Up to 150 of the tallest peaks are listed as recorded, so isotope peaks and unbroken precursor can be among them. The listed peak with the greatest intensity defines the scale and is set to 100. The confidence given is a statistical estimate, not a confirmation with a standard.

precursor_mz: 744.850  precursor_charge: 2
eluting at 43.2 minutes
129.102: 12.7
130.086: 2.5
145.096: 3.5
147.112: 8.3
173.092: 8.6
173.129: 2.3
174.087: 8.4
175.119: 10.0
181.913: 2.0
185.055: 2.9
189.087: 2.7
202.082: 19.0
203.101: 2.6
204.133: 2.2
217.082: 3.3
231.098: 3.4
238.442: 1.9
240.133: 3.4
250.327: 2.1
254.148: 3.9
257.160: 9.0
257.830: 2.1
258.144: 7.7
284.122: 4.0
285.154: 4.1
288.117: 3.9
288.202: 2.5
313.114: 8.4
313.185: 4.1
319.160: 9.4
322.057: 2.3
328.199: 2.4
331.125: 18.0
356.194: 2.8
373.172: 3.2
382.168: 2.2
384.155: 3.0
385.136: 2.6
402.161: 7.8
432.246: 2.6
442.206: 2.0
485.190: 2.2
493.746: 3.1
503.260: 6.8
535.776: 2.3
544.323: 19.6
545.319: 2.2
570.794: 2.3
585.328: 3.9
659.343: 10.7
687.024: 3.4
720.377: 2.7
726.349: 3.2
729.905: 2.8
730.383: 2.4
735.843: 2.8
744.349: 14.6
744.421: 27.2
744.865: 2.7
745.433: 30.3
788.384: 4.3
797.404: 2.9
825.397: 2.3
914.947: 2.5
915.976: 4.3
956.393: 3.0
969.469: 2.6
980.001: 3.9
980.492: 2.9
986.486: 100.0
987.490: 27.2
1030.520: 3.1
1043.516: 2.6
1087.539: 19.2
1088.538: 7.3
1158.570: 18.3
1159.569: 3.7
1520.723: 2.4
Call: NSEATPTEDGAQLR 99%
Modified residues: none
Formula: C59H97N19O26
Calculated mass: 1487.6852 Da
Intensity explained: 60%
Cleavages seen: 9 of 13
Protein: FAST kinase domain-containing protein 5, mitochondrial (Fastkd5, Q7TMV3)
Position in protein: 603-616
Protein's organism: Mus musculus
Residues whose order the peaks leave open: N1-S2, P6-T7, G10-Q12
Explained peaks: int. AT-CO = 145.096; int. AT = 173.092; a2 = 174.087; y1 = 175.119; b2-NH3 = 185.055; int. SE-CO = 189.087; b2 = 202.082; int. TE-CO = 203.101; int. SE = 217.082; int. TE = 231.098; int. SEA = 288.117; y2 = 288.202; b3-H2O = 313.114; int. AQL = 313.185; b3 = 331.125; b4-H2O = 384.155; b4-NH3 = 385.136; b4 = 402.161; b5-H2O = 485.190; y9(2+) = 493.746; y5 = 544.323; y11-H2O(2+) = 570.794; y6 = 659.343; prec-H2O(2+) = 735.843; y7 = 788.384; y9-NH3 = 969.469; y9 = 986.486; y9+i = 987.490; y10 = 1087.539; y10+i = 1088.538; y11 = 1158.570; y11+i = 1159.569

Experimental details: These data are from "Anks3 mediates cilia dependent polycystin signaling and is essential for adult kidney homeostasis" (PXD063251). The sample analysed here came from Mus musculus. Sample details: strain: Pkd1 flox/flox; Pax8rtTA; TetOCre; material: primary kidney cell culture; extract: anti-Anks3 immunoprecipitate, 75 kDa gel band. Cleavage enzyme: trypsin. What were the spectra measured on? Q Exactive Plus.